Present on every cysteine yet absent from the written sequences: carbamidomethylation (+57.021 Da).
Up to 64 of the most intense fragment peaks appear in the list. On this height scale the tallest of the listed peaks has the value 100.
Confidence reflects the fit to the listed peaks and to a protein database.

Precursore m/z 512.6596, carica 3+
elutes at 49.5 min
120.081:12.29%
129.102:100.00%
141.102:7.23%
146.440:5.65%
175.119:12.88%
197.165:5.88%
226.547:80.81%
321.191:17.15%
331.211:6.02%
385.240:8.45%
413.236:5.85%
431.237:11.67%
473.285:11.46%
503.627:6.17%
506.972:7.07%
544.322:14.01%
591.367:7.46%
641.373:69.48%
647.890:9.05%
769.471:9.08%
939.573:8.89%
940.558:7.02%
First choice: KLLEIGIKPAGLGAR, 99%
Chemical formula: C70H126N20O18
Monoisotopic mass: 1534.9559 Da
Intensity explained: 38%
Bond coverage: 7 of 14
Observed mass: 1534.957 Da
Ions assigned: y1 at 175.119; y7^2 at 321.191; y8^2 at 385.240; y5 at 473.285; y6 at 544.322; y7 at 641.373; y13^2 at 647.890; y8 at 769.471; y10 at 939.573

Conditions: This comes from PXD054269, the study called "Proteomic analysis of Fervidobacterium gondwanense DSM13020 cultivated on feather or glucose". Material from Fervidobacterium gondwanense DSM 13020 was analysed. Sample details: strain: DSM 13020; genome: CP126501. Proteins were digested with trypsin. MS used: Orbitrap Exploris 480.